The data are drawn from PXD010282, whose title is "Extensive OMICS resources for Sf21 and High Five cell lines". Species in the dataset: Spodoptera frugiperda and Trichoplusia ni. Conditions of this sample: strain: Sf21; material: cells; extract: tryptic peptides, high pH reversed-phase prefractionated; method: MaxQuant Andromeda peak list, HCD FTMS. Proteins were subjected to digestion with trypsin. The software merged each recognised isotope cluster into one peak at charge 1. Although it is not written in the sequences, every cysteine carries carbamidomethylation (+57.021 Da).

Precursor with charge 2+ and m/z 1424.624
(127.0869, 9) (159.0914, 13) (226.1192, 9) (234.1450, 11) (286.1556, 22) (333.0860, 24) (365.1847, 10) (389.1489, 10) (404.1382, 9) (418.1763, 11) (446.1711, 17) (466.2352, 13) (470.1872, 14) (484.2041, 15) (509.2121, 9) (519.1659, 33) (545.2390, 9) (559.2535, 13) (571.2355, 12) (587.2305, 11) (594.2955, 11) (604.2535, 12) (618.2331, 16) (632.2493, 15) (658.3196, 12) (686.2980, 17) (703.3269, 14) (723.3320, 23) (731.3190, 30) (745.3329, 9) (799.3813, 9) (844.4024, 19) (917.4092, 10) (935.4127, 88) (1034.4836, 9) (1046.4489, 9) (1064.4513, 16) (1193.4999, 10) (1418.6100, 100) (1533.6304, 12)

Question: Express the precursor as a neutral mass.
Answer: From (m/z − 1.00728) × 2 we get 2847.233 Da.

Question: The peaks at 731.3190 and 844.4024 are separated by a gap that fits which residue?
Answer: Delta = 113.0834; match: leucine or isoleucine (L/I) (residue mass 113.0841).

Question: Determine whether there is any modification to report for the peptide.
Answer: None to report.

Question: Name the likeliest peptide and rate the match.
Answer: VWGCDIIVDWADPQEEPDEQTMSK (prob. 99%)

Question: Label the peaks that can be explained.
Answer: 159.0914 [imm. W], 226.1192 [PQ internal], 234.1450 [y2+], 286.1556 [b2+], 333.0860 [GCD internal], 365.1847 [y3+], 389.1489 [CDI internal], 404.1382 [WGC internal], 446.1711 [GCDI internal], 466.2352 [y4+], 470.1872 [DPQE internal], 484.2041 [PQEE internal], 519.1659 [WGCD internal], 571.2355 [PDEQT internal], 594.2955 [y5+], 618.2331 [b5+], 703.3269 [a6+], 723.3320 [y6+], 731.3190 [b6+], 844.4024 [b7+], 917.4092 [y8-H2O+], 935.4127 [y8+], 1046.4489 [y9-H2O+], 1064.4513 [y9+], 1193.4999 [y10+], 1418.6100 [y12+], 1533.6304 [y13+]

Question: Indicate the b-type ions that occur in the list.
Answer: b2, b5, b6 and b7.

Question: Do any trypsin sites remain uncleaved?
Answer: Zero missed sites.

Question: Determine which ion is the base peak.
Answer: m/z 1418.6100 = y12+; the last 12 residues (PQEEPDEQTMSK), charge 1+.

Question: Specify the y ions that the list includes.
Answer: y2, y3, y4, y5, y6, y8, y9, y10, y12 and y13.